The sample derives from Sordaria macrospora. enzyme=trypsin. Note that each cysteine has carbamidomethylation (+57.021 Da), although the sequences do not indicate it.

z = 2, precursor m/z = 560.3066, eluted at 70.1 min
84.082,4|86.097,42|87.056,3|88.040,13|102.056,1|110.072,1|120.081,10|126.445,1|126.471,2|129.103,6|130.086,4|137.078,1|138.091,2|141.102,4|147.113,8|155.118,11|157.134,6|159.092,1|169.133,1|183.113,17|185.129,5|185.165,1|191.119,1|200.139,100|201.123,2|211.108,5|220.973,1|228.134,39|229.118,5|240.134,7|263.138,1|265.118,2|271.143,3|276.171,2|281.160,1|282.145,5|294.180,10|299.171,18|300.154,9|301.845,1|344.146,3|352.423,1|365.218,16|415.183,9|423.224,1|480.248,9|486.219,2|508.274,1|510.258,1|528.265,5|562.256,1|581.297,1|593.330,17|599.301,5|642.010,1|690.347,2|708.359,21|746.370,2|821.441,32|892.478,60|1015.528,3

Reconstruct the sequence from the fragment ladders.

In neutral form, the 2+ precursor at m/z 560.3066 has a mass of 1118.599 Da.

Series: y; read from: C-terminus; start: water plus a proton (19.018):
y1 147.113: +128.095 = K
y2 294.180: +147.067 = F
y3 365.218: +71.038 = A
y4 480.248: +115.030 = D
y5 593.330: +113.082 = L/I
y6 708.359: +115.029 = D
y7 821.441: +113.082 = L/I
y8 892.478: +71.037 = A
From the final y ion to the whole peptide (MH+): 227.13 = a gap, perhaps A + R, or L/I + N, or Q + V

b series from the N-terminal end, starting value H+ (1.007):
b2 228.134: +227.127 = a gap, perhaps A + R, or L/I + N, or Q + V
b3 299.171: +71.037 = A

From these steps alone: [227.127 Da]ALDLDAFK. L = Leu or Ile.

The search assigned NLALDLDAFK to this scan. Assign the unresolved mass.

- NL: calculated 227.127, observed 227.127
Total: 1118.597 Da calculated, 1118.599 Da from the precursor.

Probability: 0.99
Fragment annotation: 200.139 = a2, 892.478 = y8, 86.097 = immonium L/I, 228.134 = b2, 821.441 = y7, 708.359 = y6, 299.171 = b3, 593.330 = y5, 365.218 = y3, 88.040 = immonium D, 120.081 = immonium F, 294.180 = y2, 480.248 = y4, 300.154 = ALD internal, 415.183 = DLDA internal, 147.113 = y1, 157.134 = LA-CO internal, 129.103 = y1-H2O, 185.129 = LA internal, 211.108 = b2-NH3, 282.145 = b3-NH3, 229.118 = LD internal, 130.086 = y1-NH3, 84.082 = immonium K-NH3, 344.146 = DLD internal, 87.056 = a1, 690.347 = y6-H2O, 201.123 = LD-CO internal, 276.171 = y2-H2O, 510.258 = b5-NH3, 281.160 = b3-H2O